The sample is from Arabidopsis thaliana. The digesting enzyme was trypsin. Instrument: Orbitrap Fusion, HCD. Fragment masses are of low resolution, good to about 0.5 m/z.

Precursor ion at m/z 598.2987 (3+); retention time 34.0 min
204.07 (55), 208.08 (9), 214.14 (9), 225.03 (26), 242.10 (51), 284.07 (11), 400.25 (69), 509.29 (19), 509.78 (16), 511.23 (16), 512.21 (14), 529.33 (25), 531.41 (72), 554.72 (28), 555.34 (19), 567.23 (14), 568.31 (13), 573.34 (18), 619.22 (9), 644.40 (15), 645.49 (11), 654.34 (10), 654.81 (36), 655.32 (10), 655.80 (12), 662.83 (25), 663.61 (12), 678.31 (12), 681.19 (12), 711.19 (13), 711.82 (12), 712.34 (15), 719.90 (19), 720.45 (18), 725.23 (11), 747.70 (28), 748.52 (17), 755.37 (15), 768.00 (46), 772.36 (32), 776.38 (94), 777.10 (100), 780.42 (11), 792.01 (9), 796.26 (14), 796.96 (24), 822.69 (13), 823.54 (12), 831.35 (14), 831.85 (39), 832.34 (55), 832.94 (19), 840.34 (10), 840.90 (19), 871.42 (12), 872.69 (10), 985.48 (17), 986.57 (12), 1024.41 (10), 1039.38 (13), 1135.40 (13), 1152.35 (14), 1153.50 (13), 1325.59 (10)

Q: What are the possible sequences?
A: IQLNSDHNVQDEPVGK
Confidence in the match: very strong

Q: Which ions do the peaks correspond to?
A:
776.38 y14++
400.25 y4
204.07 y2
242.10 b2
772.36 y7
529.33 y5
662.83 y12++
719.90 y13++
985.48 y9
511.23 b9++ or y5-H2O
755.37 y7-NH3
644.40 y6
986.57 y9 iso1
871.42 y8
780.42 a7
840.34 y15++
214.14 a2
619.22 y11++